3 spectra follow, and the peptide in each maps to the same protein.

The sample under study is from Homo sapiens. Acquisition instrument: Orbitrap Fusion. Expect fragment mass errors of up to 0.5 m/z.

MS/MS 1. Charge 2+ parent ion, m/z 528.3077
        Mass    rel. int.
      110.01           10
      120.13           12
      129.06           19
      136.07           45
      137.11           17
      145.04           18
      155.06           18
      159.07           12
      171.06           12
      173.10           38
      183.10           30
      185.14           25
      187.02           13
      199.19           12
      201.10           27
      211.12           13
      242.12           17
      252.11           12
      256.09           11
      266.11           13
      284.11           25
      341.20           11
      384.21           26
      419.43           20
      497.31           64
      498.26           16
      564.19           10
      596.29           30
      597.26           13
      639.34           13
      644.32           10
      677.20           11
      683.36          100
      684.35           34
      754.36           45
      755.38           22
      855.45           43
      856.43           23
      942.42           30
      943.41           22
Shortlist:
* LSTASVIQAR[Label:13C(6)15N(4)], 0.99
What each peak is: 185.14 y1+, 256.09 y2+, 384.21 y3+, 497.31 y4+, 596.29 y5+, 683.36 y6+, 754.36 y7+, 855.45 y8+, 942.42 y9+, 201.10 b2+, 183.10 b2-H2O+, 284.11 b3-H2O+, 173.10 a2+, 644.32 a7+, 498.26 y4+ M+1, 597.26 y5+ M+1, 684.35 y6+ M+1, 755.38 y7+ M+1, 856.43 y8+ M+1, 943.41 y9+ M+1

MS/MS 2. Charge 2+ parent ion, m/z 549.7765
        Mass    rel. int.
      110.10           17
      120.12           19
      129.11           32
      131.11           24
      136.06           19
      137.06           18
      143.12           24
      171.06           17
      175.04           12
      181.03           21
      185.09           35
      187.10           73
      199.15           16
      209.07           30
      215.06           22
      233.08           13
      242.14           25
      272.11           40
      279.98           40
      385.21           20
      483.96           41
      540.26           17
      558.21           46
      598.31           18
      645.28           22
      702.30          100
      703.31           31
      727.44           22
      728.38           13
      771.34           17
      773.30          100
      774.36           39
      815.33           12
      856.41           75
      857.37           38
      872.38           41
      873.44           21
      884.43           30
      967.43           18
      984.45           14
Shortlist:
* EPVAGSPFER[Label:13C(6)15N(4)], 0.99
What each peak is: 185.09 y1+, 558.21 y4+, 645.28 y5+, 702.30 y6+, 773.30 y7+, 872.38 y8+, 540.26 y4-H2O+, 209.07 b2-H2O+, 199.15 a2+, 120.12 imm(F), 703.31 y6+ M+1, 774.36 y7+ M+1, 873.44 y8+ M+1

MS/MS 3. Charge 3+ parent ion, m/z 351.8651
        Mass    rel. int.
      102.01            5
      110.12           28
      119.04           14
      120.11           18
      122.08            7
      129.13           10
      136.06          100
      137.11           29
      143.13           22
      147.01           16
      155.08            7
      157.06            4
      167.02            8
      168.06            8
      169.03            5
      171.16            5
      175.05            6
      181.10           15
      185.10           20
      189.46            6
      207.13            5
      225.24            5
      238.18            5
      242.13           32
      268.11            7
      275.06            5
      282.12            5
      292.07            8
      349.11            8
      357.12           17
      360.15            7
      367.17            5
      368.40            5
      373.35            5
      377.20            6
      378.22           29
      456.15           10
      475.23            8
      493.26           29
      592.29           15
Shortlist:
* YQGLVDGR[Label:13C(6)15N(4)]K[Label:13C(6)15N(2)], 0.99
What each peak is: 155.08 y1+, 378.22 y3+, 493.26 y4+, 592.29 y5+, 292.07 b2+, 349.11 b3+, 367.17 b7++, 475.23 y4-H2O+, 275.06 b2-NH3+, 136.06 imm(Y)

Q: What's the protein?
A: Hypermethylated in cancer 2 protein (HIC2, Q96JB3).

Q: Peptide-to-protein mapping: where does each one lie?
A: LSTASVIQAR (165-174), YQGLVDGRK (175-183), EPVAGSPFER (343-352).

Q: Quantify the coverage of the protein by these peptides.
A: Out of 615 residues, 29; that is 5%.